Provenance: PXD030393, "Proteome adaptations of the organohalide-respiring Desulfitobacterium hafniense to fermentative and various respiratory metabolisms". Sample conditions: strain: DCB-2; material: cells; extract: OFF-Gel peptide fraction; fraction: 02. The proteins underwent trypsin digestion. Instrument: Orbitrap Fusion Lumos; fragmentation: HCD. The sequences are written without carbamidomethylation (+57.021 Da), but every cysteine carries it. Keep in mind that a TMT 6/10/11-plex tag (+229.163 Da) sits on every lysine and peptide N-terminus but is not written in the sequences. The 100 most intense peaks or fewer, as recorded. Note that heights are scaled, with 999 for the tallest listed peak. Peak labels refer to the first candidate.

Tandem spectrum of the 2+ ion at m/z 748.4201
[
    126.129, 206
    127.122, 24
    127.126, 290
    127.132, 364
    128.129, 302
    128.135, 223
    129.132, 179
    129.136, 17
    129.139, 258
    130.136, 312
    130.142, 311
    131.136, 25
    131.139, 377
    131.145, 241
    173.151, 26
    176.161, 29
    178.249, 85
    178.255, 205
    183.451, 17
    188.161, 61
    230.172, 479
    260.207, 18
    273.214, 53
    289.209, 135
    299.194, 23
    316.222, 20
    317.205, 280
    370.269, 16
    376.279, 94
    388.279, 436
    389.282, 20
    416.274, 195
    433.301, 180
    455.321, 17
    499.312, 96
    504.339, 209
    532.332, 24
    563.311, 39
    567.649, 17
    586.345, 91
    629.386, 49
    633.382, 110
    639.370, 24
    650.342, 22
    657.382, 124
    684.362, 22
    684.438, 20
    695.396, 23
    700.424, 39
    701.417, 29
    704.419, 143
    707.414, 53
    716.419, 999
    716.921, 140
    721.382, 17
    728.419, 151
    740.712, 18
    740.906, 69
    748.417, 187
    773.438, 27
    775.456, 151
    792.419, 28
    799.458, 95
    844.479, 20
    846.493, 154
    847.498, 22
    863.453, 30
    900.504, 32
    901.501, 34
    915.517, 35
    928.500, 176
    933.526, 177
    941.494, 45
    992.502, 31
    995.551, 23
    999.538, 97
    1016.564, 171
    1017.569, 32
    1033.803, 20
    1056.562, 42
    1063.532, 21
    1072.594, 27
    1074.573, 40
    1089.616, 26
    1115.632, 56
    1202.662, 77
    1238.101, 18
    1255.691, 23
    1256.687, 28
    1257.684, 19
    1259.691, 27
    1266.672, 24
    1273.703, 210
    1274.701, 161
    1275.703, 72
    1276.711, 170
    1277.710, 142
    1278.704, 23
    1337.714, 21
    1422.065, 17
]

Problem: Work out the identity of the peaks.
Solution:
376.279	y1 +K
433.301	y2 +G
504.339	y3 +A
633.382	y4 +E
704.419	y5 +A
775.456	y6 +A
846.493	y7 +A
933.526	y8 +S
317.205	b1 +S
416.274	b2 +V
563.311	b3 +M[Oxidation]
650.342	b4 +S
721.382	b5 +A
792.419	b6 +A
863.453	b7 +A
992.502	b8 +E
1063.532	b9 +A
915.517	y8-H2O
1016.564	y9-CH4SO
1115.632	y10-CH4SO
499.312	b3-CH4SO
586.345	b4-CH4SO
657.382	b5-CH4SO
728.419	b6-CH4SO
799.458	b7-CH4SO
928.500	b8-CH4SO
999.538	b9-CH4SO
1056.562	b10-CH4SO
289.209	a1
388.279	a2
716.419	precursor-CH4SO^2+
748.417	precursor^2+
230.172	cleaved tag
126.129	reporter ion
127.122	reporter ion
127.126	reporter ion
127.132	reporter ion
128.129	reporter ion
128.135	reporter ion
129.132	reporter ion
129.136	reporter ion
129.139	reporter ion
130.136	reporter ion
130.142	reporter ion
131.136	reporter ion
131.139	reporter ion
131.145	reporter ion
389.282	a2 13C
716.921	precursor-CH4SO^2+ 13C
847.498	y7 13C
1017.569	y9-CH4SO 13C

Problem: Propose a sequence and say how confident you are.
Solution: SVM[Oxidation]SAAAEAGK
How sure: 99%

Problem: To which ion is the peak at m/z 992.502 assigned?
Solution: m/z 992.502 = b8; the first 8 residues (SVMSAAAE), charge 1+.

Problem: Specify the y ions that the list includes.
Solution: y1, y2, y3, y4, y5, y6, y7 and y8.